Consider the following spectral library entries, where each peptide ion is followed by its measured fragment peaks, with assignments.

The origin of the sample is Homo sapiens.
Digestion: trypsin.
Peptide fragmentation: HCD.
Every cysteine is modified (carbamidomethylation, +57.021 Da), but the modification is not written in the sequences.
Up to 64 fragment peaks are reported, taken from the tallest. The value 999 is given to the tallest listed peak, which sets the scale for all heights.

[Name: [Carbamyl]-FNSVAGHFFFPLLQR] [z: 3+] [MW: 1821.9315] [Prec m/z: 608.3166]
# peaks
(120.0806 999) (immonium F),
(123.0804 27),
(133.0857 23),
(163.0861 513) (a1),
(167.0925 28) (int(GH-CO)),
(175.1187 145) (y1),
(183.1490 65) (int(PL-CO)),
(191.0812 272) (b1),
(195.0867 114) (int(GH)),
(202.0820 27) (int(NS)),
(211.1436 67) (int(PL)),
(215.1262 26),
(217.0969 29),
(228.1951 61),
(245.0913 38),
(262.1177 161),
(266.1235 180) (int(AGH)),
(285.1332 71) (int(HF)),
(286.1484 30) (y2-NH3),
(301.1501 24) (int(NSV)),
(303.1764 61) (y2),
(305.1236 99) (b2),
(313.7029 147) (y5++),
(331.1381 64),
(342.1550 31) (int(GHF)),
(365.1947 29) (int(VAGH)),
(374.1464 128) (b3-H2O),
(375.1451 23),
(385.1933 69),
(392.1540 61) (b3),
(403.1978 32),
(413.1919 86) (int(AGHF)),
(416.2615 153) (y3),
(424.2295 33),
(434.2116 31),
(452.2255 37),
(473.2156 65) (b4-H2O),
(529.3445 146) (y4),
(560.2596 87),
(581.2846 25),
(602.8360 90) (y9++),
(613.8264 95),
(626.3953 959) (y5),
(631.3427 30) (y10++),
(666.8632 115) (y11++),
(696.3112 30),
(713.3361 26),
(716.4002 63) (y12++),
(716.8955 70) (y12++ M+1),
(756.3373 34) (b7),
(759.9107 114) (y13++),
(773.4641 327) (y6),
(807.9152 24),
(808.4276 99) (y14-NH3++),
(816.9373 125) (y14++),
(903.4070 84) (b8),
(920.5309 462) (y7),
(1007.4713 28),
(1050.4752 36) (b9),
(1067.5992 471) (y8),
(1204.6526 26) (y9),
(1261.6879 94) (y10),
(1262.6738 31),
(1332.7100 71) (y11)
END
Confidence in the match: 99%

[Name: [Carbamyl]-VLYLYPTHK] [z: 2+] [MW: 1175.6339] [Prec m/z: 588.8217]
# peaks
(120.0806 464),
(129.1020 282) (y1-H2O),
(130.0650 76),
(130.0859 173) (y1-NH3),
(136.0753 999) (immonium Y),
(143.0811 594) (b1),
(147.1123 211) (y1),
(157.0968 97),
(157.1330 76),
(173.1278 122),
(175.1183 314),
(181.0967 223),
(185.1645 137),
(199.1805 89),
(201.1230 80),
(212.1020 91),
(213.1592 82),
(244.1642 81),
(249.1588 374) (int(LY-CO)),
(251.1495 74),
(256.1646 744) (b2),
(260.1971 85),
(266.1606 154) (y2-H2O),
(275.1015 80),
(277.1541 276) (int(LY)),
(284.1709 279) (y2),
(292.1276 127),
(341.1460 122),
(377.1904 74),
(385.2176 120) (y3),
(419.2265 240) (b3),
(447.2703 112),
(447.7593 143),
(456.2705 74),
(460.3107 75),
(464.2597 170) (y4-H2O),
(482.2707 836) (y4),
(512.2926 165),
(519.2672 137),
(523.2605 107),
(581.3218 91),
(611.3573 123),
(619.2757 151),
(627.3229 82) (y5-H2O),
(643.3866 104),
(644.3728 96),
(645.3327 656) (y5),
(647.3251 170),
(701.4575 106),
(718.3475 151),
(724.4466 159),
(732.4055 76),
(756.4727 121),
(757.4551 131),
(758.4154 343) (y6),
(770.3815 174),
(789.4373 118),
(817.4194 95),
(847.4384 189),
(887.5543 391),
(894.5121 124),
(918.4680 78),
(921.4782 435) (y7),
(1034.5587 174) (y8)
END
Confidence in the match: 99%

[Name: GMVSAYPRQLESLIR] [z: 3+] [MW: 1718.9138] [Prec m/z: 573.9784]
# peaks
(101.0711 110) (immonium Q),
(102.0548 301) (immonium E),
(104.0529 147) (immonium M),
(110.0711 236),
(113.0708 435),
(116.0703 122),
(120.0806 999),
(129.1020 556),
(136.0753 270) (immonium Y),
(137.1160 599),
(143.0813 86),
(143.1177 62),
(147.0759 79),
(147.1124 121),
(157.1333 99),
(159.0915 67),
(159.1124 103),
(161.0738 340) (a2),
(161.0912 71),
(162.0909 64),
(173.1278 162),
(175.1180 143) (y1),
(181.1384 181),
(185.1279 119),
(185.1643 457),
(186.1236 78),
(187.1074 160),
(187.1437 77),
(189.0687 310) (b2),
(189.0862 77),
(194.1377 65),
(197.1277 65),
(199.1801 168),
(201.1227 105),
(207.1118 273),
(213.1592 170),
(215.1385 71),
(235.1079 77),
(240.1341 66),
(245.0767 86),
(308.1701 71),
(488.3176 77) (y4),
(516.2897 92),
(547.8150 79) (y9-NH3++),
(548.3348 114),
(556.3333 150) (y9++),
(624.3251 75),
(637.8610 190) (y10++),
(673.3784 296) (y11++),
(707.4082 70),
(715.4270 112),
(716.8965 936) (y12++),
(745.8751 154),
(766.4310 606) (y13++),
(821.9753 124),
(854.4645 69),
(862.4300 89) (b8),
(879.4982 133),
(923.0110 130),
(935.5195 77),
(966.5238 114),
(982.5765 90),
(1094.6162 68) (y9-NH3),
(1194.6587 91)
END
Confidence in the match: 99%

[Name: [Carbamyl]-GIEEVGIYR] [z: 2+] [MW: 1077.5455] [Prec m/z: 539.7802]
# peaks
(101.0713 152),
(102.0554 114) (immonium E),
(117.1025 77),
(120.0809 297),
(129.1023 629),
(133.1004 263),
(136.0756 239) (immonium Y),
(137.1164 141),
(143.1179 314),
(147.1128 84),
(155.1269 138),
(157.0971 302),
(171.1127 174),
(175.1189 173) (y1),
(185.1274 184),
(186.1238 251) (a2),
(197.1284 448),
(201.1232 384),
(211.1072 79),
(211.1438 81),
(214.1185 526) (b2),
(225.1231 162),
(228.1342 243),
(229.1548 104),
(241.0819 95),
(242.1496 132),
(243.1339 131),
(259.0923 293),
(276.1799 107),
(279.1337 210),
(293.2060 87),
(298.1388 155),
(310.2124 258),
(313.1855 90),
(315.1659 300) (a3),
(319.1858 84),
(324.2274 129),
(338.1821 325) (y2),
(339.1661 880),
(343.1609 351) (b3),
(395.3007 104),
(423.2963 183),
(424.2540 155),
(426.2694 297),
(441.3070 189),
(451.2667 94) (y3),
(452.2493 124),
(455.1768 90),
(472.2035 168) (b4),
(496.3156 98),
(508.2877 999) (y4),
(513.3029 138),
(521.2708 97),
(522.2550 334),
(525.3380 169),
(607.3562 556) (y5),
(626.3849 268),
(736.3986 577) (y6),
(741.4122 607),
(770.3533 197),
(847.4318 90) (y7-H2O),
(865.4406 831) (y7),
(903.5016 196),
(920.5281 138)
END
Confidence in the match: 99%